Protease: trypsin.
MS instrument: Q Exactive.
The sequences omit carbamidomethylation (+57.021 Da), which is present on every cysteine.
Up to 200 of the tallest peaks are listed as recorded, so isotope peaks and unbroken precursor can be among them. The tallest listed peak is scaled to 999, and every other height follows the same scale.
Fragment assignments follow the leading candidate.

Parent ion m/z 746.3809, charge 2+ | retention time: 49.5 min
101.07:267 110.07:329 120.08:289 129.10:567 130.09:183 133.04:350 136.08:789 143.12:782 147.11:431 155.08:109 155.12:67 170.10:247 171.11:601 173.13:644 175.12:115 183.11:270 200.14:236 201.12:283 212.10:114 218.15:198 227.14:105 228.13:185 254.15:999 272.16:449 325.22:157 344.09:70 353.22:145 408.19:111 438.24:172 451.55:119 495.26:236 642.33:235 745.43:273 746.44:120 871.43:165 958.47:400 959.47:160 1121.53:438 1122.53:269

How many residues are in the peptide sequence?
Length: 14 residues.

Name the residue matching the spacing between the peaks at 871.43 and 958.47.
Peak-to-peak difference 87.04; matches serine (S), residue mass 87.03.

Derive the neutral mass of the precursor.
Subtract 1.00728 from the m/z and multiply the result by 2: 1490.747 Da.

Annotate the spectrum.
y1+ +K at 147.11, y2+ +A at 218.15, y4+ +GY at 438.24, y5+ +G at 495.26, y6+ +F at 642.33, y8+ +TQ at 871.43, y9+ +S at 958.47, y10+ +Y at 1121.53, b2+ +GI at 171.11, b3+ +T at 272.16, y1-H2O+ at 129.10, y1-NH3+ at 130.09, y2-H2O+ at 200.14, y2-NH3+ at 201.12, b3-H2O+ at 254.15, b4-H2O+ at 353.22, a2+ at 143.12, Q immonium at 101.07, F immonium at 120.08, Y immonium at 136.08, y9+ isotope at 959.47, y10+ isotope at 1122.53

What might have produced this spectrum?
GITVYSTQFGGYAK
Assignment confidence: 99%

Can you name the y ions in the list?
y1, y2, y4, y5, y6, y8, y9 and y10.

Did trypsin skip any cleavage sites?
No site was missed.

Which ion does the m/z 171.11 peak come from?
m/z 171.11 is b2+: the first 2 residues (GI), charge 1+.